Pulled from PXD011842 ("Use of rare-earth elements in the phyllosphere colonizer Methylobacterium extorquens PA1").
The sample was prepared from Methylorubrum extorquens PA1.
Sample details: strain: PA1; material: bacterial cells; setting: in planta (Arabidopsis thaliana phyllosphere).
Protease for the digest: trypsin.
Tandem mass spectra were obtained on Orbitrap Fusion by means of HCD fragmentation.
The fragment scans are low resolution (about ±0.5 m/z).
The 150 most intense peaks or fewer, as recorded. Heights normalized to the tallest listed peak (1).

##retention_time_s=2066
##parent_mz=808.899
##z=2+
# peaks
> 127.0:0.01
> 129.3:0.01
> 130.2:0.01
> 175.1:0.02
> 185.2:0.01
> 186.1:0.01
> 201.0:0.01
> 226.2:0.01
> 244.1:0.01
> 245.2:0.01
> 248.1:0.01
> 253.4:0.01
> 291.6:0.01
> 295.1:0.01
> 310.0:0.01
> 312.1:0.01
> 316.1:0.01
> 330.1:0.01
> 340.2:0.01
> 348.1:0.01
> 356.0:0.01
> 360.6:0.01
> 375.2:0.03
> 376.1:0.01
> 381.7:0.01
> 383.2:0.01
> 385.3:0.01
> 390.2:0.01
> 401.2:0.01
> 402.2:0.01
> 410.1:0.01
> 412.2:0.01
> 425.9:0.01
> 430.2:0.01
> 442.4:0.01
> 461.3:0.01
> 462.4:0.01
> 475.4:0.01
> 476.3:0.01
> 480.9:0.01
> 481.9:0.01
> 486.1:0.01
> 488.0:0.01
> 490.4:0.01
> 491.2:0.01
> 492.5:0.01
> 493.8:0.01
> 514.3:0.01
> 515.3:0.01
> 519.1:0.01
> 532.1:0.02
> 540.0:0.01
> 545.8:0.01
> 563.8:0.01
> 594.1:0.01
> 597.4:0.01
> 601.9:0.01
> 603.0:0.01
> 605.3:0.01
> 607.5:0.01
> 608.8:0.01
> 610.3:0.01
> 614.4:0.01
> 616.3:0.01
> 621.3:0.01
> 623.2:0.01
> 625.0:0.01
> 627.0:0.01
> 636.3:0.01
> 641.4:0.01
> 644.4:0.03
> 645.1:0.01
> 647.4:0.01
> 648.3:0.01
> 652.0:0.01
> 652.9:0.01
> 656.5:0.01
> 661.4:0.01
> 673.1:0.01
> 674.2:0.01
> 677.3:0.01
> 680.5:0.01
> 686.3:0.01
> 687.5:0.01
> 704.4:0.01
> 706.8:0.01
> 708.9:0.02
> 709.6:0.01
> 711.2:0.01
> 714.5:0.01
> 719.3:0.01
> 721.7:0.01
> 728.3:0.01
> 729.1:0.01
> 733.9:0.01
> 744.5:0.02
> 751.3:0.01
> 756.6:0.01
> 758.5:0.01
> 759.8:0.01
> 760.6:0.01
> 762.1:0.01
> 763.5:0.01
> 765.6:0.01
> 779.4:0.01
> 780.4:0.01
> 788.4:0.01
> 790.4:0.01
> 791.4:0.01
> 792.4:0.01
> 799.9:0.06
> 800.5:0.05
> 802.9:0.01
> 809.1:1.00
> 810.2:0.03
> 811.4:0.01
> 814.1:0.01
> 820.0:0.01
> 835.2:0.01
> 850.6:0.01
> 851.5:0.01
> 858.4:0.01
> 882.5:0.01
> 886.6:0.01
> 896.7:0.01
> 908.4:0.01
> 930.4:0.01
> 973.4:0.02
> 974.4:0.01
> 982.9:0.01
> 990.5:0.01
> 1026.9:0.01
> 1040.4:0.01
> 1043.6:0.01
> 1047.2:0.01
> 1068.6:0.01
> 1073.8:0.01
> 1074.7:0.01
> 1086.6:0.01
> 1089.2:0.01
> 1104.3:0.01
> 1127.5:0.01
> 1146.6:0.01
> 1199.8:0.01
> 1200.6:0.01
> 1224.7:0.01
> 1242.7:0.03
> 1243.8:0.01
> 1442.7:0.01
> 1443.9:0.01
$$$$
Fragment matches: y1 +R (175.1) | y3 +AE (375.2) | y4 +D (490.4) | y9 (990.5) | y12^2+ +AII (644.4) | y13^2+ +E (708.9) | y14^2+ +A (744.5) | b2 +EA (201.0) | b3 +E (330.1) | b4 +A (401.2) | b5 +I (514.3) | b7 +IS (714.5) | b11 (1127.5) | b12 +D (1242.7) | b14 +AE (1442.7) | y9-NH3 (973.4) | y10-NH3 (1086.6) | y11-NH3 (1199.8) | b3-H2O (312.1) | b4-H2O (383.2) | b12-H2O (1224.7) | a5 (486.1) | prec-H2O^2+ (799.9) | y3 M+1 (376.1) | y4 M+1 (491.2) | y9-NH3 M+1 (974.4) | y11-NH3 M+1 (1200.6) | b12 M+1 (1243.8)
Proposed peptides:
#1 EAEAIISGAREDAER | 99%
Monoisotopic mass: 1615.7802 Da; Source protein: ATP synthase subunit b 1 (atpF1, A9VYW7); Residues: 71-85; Protein's organism: Methylorubrum extorquens; Stretches of unproven order: G8-E11, A13-E14